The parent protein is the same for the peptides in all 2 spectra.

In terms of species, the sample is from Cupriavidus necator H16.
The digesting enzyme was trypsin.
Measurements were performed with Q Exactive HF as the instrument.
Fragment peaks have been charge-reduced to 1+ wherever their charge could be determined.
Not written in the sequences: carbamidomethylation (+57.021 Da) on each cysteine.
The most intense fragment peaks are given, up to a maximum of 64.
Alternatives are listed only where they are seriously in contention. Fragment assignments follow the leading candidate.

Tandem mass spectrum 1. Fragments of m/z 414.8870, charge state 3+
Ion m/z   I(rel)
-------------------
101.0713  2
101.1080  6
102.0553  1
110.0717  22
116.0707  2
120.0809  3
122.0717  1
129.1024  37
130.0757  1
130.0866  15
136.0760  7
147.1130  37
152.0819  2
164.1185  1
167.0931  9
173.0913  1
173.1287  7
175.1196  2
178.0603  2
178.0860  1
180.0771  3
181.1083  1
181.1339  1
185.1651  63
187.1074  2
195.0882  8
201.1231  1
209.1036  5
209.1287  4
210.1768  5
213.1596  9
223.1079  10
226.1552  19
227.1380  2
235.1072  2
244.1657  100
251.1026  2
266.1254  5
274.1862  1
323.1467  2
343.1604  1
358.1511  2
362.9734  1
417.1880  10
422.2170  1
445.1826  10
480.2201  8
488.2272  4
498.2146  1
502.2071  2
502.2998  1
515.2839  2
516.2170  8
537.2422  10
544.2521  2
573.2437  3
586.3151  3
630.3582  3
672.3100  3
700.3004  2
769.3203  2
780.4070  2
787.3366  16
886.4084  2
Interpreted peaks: 147.11 -> y(1) | 244.17 -> y(2) | 515.28 -> y(5) | 586.32 -> y(6) | 780.41 -> y(8) | 213.16 -> b(2) | 129.10 -> y(1)-H2O | 130.09 -> y(1)-NH3 | 226.16 -> y(2)-H2O | 227.14 -> y(2)-NH3 | 185.17 -> a(2) | 167.09 -> internal-GH-CO | 181.11 -> internal-HA-CO | 187.11 -> internal-VS | 195.09 -> internal-GH | 209.10 -> internal-HA | 223.11 -> internal-SY-CO | 251.10 -> internal-SY | 266.13 -> internal-GHA | 323.15 -> internal-GHAG | 343.16 -> internal-AGVD | 358.15 -> internal-YGH | 445.18 -> internal-SYGH | 101.11 -> K immonium | 110.07 -> H immonium | 136.08 -> Y immonium
First choice: LVSYGHAGVDPK (high, 99%)

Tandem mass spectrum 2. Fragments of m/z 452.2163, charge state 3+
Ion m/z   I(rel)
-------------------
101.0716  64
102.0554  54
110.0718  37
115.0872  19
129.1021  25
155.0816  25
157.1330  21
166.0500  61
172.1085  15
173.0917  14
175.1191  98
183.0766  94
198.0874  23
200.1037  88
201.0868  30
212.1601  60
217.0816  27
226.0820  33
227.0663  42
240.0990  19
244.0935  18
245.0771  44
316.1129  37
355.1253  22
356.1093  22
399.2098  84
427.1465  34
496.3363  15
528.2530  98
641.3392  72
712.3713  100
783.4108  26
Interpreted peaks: 175.12 -> y(1) | 399.21 -> y(3) | 528.25 -> y(4) | 641.34 -> y(5) | 712.37 -> y(6) | 783.41 -> y(7) | 200.10 -> b(2) | 183.08 -> b(2)-NH3 | 172.11 -> a(2) | 173.09 -> internal-EA-CO | 201.09 -> internal-EA | 217.08 -> internal-ES | 227.07 -> internal-DE-H2O | 244.09 -> internal-QD | 245.08 -> internal-DE | 316.11 -> internal-DEA | 101.07 -> Q immonium | 102.06 -> E immonium | 110.07 -> H immonium
First choice: AQQDEAALESHR (high, 99%)

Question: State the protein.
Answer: Beta-ketothiolase BktB (bktB, Q0KBP1).

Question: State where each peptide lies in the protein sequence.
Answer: AQQDEAALESHR (174-185), LVSYGHAGVDPK (277-288).

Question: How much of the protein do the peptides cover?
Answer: The peptides cover 24 of the 394 residues, i.e. 6%.